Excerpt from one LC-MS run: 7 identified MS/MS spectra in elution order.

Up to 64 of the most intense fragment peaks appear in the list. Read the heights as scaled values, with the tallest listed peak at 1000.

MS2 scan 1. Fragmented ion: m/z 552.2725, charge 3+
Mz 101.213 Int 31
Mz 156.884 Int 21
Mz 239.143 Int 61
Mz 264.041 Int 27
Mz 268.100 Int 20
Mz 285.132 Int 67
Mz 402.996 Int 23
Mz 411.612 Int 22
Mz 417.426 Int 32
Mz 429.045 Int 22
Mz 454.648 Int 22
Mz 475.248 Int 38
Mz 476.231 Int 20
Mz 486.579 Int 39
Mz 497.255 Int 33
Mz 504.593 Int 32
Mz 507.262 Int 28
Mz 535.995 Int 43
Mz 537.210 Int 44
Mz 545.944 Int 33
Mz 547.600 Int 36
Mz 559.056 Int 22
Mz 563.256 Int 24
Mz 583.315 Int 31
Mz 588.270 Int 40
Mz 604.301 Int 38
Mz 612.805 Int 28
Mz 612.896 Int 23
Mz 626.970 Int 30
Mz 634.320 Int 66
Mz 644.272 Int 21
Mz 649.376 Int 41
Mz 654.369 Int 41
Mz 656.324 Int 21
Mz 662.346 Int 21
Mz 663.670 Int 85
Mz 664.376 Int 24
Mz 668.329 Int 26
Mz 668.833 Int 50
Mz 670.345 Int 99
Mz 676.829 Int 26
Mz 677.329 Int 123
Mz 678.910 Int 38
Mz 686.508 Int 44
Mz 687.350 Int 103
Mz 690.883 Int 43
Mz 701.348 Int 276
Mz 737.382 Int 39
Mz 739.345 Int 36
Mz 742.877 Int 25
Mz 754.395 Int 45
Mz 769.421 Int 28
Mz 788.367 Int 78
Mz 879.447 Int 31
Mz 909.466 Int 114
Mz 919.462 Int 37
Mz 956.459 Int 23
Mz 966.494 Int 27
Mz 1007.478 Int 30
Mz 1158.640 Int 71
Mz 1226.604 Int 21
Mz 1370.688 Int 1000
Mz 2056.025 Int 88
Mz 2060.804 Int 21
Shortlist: {"FHPDKNKSPQAEEK": "fairly confident"}
Mods: none | Molecular formula: C72H111N21O24 | Protein's organism: Homo sapiens
Peaks accounted for:
285.132 b(2)
476.231 y(4)
583.315 PDKNK internal
604.301 y(5)
670.345 PDKNKS internal
676.829 y(12)-H2O++
677.329 y(12)-NH3++
701.348 y(6)
739.345 b(6)
788.367 y(7)
1370.688 y(12)

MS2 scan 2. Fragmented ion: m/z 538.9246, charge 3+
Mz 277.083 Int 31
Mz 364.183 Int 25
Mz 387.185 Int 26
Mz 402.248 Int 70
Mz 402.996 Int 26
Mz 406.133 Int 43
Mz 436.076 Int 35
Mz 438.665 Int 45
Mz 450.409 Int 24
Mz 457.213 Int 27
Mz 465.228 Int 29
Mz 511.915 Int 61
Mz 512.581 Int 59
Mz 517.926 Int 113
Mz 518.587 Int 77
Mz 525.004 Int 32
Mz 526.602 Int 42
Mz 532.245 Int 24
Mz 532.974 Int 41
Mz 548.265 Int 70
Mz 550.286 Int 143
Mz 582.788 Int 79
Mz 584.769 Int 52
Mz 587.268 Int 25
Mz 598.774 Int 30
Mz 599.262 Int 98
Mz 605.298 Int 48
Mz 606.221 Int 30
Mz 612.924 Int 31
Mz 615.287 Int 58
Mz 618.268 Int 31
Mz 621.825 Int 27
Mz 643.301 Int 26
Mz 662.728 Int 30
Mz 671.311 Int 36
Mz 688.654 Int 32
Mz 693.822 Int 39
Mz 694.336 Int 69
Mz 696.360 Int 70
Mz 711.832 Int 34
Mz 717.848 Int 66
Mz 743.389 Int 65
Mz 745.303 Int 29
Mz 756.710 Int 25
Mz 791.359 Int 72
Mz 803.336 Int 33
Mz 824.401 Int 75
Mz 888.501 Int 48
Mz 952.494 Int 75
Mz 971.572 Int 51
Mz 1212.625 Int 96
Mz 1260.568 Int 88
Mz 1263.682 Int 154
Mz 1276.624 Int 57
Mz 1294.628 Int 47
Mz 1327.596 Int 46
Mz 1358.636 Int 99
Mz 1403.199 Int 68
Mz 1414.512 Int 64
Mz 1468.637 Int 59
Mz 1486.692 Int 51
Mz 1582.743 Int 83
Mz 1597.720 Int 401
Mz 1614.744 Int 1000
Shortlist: {"KEEEM(ox)KQM(ox)FVQR": "fairly confident"}
Mods: oxidation on M5 and oxidation on M8 | Molecular formula: C67H111N19O23S2 | Protein's organism: Homo sapiens
Peaks accounted for:
387.185 b(3)
402.248 y(3)
599.262 b(5)-CH4SO
696.360 y(5)
711.832 b(11)-H2O++
791.359 b(6)
824.401 y(6)
888.501 y(7)-CH4SO
952.494 y(7)
1468.637 y(11)-H2O
1486.692 y(11)

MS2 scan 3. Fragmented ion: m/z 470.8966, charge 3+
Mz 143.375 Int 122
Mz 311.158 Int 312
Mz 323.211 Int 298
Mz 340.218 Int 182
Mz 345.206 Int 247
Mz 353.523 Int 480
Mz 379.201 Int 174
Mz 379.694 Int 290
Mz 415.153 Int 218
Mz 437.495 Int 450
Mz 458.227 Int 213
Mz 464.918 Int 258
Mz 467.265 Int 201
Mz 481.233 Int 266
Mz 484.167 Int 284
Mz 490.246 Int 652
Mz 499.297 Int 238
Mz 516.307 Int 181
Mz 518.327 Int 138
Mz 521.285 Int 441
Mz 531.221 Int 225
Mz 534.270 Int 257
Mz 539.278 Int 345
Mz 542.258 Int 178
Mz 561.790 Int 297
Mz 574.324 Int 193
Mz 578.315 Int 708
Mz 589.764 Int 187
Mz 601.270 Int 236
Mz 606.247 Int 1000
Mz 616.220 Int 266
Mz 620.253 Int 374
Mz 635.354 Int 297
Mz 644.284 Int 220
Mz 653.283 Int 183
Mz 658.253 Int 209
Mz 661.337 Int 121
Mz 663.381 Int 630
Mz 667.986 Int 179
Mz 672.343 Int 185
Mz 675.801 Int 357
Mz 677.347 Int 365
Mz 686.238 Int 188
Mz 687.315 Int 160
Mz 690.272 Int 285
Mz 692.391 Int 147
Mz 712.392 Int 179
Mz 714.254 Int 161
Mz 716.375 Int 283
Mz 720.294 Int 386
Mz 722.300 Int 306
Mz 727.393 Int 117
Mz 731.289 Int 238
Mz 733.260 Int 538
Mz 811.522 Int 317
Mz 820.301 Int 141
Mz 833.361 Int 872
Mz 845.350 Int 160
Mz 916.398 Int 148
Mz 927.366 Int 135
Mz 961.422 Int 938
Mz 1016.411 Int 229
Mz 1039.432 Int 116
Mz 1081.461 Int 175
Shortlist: {"AQLHQINSNDDR": "fairly confident"}
Mods: none | Molecular formula: C56H91N21O22 | Protein's organism: Homo sapiens
Peaks accounted for:
578.315 b(5)
606.247 y(5)
720.294 y(6)
833.361 y(7)
961.422 y(8)
1081.461 y(9)-NH3

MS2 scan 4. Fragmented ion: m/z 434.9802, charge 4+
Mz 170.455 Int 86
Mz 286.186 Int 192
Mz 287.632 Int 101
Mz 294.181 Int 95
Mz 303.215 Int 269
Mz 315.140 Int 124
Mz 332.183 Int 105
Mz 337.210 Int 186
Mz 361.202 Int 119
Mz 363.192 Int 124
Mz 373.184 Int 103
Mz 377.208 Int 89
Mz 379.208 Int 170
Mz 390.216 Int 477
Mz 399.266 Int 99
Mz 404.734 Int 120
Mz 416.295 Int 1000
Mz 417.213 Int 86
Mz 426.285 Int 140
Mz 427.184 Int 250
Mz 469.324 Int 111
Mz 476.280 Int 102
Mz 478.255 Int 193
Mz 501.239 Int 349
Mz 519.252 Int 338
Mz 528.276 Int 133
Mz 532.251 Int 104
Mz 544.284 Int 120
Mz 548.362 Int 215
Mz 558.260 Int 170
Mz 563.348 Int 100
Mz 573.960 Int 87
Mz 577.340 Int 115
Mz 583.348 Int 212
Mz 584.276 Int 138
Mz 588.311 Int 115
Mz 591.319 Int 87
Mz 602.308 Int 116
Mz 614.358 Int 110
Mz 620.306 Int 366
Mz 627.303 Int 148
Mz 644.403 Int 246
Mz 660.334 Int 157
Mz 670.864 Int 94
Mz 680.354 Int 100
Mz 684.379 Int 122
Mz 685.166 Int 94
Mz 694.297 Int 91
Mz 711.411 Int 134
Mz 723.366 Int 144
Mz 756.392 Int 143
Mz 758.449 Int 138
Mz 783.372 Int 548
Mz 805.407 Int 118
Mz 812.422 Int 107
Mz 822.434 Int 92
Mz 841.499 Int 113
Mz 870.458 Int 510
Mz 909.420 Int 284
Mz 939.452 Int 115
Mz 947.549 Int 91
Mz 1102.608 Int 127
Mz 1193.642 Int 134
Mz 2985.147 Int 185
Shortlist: {"QIHPPKPGVYTETNR": "fairly confident"}
Mods: none | Molecular formula: C77H121N23O23 | Protein's organism: Homo sapiens
Peaks accounted for:
361.202 b(3)-H2O
373.184 y(3)-NH3
379.208 b(3)
390.216 y(3)
417.213 PGVY internal
501.239 y(4)-H2O
519.252 y(4)
620.306 y(5)
670.864 y(12)-H2O++
684.379 b(6)-NH3
783.372 y(6)
939.452 y(8)

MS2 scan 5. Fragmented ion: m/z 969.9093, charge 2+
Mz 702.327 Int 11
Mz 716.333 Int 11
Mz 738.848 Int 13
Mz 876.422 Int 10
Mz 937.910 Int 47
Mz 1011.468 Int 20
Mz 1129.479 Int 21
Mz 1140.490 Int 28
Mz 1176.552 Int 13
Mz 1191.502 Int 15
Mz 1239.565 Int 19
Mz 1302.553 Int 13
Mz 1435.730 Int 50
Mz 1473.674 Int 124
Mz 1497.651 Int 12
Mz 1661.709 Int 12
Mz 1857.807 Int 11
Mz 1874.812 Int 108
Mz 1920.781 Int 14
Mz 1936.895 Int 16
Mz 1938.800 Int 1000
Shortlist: {"YDYEEVEAEGANKM(ox)M(ox)K": "fairly confident"}
Mods: oxidation on M14 and oxidation on M15 | Molecular formula: C81H123N19O32S2 | Protein's organism: Homo sapiens
Peaks accounted for:
876.422 y(8)-CH4SO
937.910 parent-CH4SO++
1011.468 y(9)
1140.490 y(10)
1239.565 y(11)
1497.651 y(13)
1938.800 parent

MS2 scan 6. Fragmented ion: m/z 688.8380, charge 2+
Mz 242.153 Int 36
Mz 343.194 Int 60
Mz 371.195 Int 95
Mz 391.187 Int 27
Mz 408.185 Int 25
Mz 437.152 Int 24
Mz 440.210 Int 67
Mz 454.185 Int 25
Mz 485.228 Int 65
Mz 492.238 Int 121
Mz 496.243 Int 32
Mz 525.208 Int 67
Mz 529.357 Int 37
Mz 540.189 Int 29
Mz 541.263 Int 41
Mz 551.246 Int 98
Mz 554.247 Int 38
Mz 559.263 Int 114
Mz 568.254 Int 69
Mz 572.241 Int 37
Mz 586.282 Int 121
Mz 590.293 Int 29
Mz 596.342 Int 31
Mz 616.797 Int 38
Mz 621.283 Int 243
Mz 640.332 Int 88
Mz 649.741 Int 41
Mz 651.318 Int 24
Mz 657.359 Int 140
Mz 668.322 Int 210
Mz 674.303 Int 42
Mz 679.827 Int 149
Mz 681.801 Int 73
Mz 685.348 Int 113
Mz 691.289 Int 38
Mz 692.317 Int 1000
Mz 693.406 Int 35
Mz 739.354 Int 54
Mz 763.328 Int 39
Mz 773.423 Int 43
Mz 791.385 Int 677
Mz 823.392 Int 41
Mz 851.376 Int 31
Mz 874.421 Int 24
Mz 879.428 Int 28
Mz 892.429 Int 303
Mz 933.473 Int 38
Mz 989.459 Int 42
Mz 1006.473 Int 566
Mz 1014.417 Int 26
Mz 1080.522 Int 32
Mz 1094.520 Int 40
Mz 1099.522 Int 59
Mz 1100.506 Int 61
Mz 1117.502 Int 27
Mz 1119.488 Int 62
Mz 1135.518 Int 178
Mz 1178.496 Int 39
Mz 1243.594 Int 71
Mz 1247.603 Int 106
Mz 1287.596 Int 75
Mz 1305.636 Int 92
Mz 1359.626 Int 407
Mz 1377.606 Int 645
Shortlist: {"QLENTISEMSPK": "fairly confident"}
Mods: none | Molecular formula: C57H97N15O22S | Protein's organism: Homo sapiens
Peaks accounted for:
242.153 b(2)
343.194 a(3)
371.195 b(3)
485.228 b(4)
559.263 y(10)-H2O++
568.254 y(10)++
586.282 b(5)
679.827 parent-H2O++
791.385 y(7)
874.421 y(8)-H2O
892.429 y(8)
989.459 y(9)-NH3
1006.473 y(9)
1117.502 y(10)-H2O
1135.518 y(10)

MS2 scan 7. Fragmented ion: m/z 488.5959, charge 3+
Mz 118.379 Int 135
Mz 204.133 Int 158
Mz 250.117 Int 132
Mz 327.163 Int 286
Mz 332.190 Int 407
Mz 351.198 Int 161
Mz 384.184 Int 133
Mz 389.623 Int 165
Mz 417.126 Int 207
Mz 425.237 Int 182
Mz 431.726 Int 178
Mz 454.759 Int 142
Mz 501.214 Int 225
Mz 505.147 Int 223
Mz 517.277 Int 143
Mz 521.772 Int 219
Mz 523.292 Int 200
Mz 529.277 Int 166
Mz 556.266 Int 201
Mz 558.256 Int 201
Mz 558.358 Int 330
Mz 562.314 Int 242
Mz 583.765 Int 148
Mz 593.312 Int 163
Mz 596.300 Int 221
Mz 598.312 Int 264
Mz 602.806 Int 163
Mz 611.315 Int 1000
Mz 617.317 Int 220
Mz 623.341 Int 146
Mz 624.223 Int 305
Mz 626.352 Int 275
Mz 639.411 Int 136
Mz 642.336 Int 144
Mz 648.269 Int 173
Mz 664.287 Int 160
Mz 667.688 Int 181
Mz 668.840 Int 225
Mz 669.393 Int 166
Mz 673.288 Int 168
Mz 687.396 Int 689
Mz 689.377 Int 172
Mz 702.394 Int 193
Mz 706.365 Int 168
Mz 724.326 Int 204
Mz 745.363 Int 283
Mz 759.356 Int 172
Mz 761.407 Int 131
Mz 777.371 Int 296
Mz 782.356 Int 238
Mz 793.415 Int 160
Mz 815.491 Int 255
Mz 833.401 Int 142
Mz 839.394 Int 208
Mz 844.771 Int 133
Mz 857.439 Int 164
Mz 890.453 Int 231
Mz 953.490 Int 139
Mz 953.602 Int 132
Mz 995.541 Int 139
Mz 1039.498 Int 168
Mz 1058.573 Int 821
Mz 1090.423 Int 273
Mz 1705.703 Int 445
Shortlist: {"EIYNEKELLQGK": "confident"}
Mods: none | Molecular formula: C65H106N16O22 | Protein's organism: Homo sapiens
Peaks accounted for:
204.133 y(2)
332.190 y(3)
558.358 y(5)
602.806 y(10)-NH3++
611.315 y(10)++
669.393 y(6)-H2O
687.396 y(6)
759.356 b(6)-H2O
777.371 b(6)
815.491 y(7)
1058.573 y(9)

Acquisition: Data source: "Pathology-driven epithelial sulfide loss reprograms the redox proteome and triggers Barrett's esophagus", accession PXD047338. Sample source (organism): Homo sapiens. Experimental condition: material: esophageal biopsy. Protease for the digest: trypsin. The instrument used was timsTOF Pro 2.